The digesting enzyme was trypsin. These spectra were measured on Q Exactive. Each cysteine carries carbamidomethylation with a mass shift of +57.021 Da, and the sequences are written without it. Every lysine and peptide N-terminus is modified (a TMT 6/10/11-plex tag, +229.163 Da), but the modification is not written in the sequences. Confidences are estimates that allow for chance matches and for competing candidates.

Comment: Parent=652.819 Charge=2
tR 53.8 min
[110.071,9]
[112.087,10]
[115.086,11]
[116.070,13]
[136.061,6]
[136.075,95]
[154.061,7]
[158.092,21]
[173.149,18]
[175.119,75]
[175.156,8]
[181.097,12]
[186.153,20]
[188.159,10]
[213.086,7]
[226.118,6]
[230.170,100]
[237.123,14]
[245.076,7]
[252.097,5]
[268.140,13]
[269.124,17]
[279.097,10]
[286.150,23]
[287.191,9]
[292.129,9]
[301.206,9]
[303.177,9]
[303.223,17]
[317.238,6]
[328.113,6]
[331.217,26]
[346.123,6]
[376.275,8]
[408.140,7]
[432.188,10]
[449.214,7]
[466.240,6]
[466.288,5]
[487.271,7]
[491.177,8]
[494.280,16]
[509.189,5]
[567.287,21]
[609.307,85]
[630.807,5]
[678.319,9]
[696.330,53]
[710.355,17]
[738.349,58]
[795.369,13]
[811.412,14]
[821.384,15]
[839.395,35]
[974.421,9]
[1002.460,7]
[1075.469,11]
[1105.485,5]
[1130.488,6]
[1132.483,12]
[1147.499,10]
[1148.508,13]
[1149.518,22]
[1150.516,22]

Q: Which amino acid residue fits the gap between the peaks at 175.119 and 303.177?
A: The spacing of 128.058 matches glutamine (Q), whose residue mass is 128.059.

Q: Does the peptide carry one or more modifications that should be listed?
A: No.

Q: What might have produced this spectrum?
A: TYDETYQR
Certainty: confident

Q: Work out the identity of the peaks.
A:
mz,ion
112.087,immonium R-NH3
136.075,immonium Y
158.092,y1-NH3
175.119,y1
230.170,tag ion
245.076,int(DE)
279.097,int(YD)
286.150,y2-NH3
292.129,int(YQ)
303.177,y2
303.223,a1
328.113,int(DET-H2O)
331.217,b1
346.123,int(DET)
408.140,int(YDE)
449.214,y3-NH3
466.240,y3
466.288,a2
494.280,b2
509.189,int(YDET)
567.287,y4
609.307,b3
678.319,y5-H2O
696.330,y5
710.355,a4
738.349,b4
821.384,b5-H2O
839.395,b5
974.421,y7
1002.460,b6

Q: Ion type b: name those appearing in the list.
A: b1, b2, b3, b4, b5 and b6.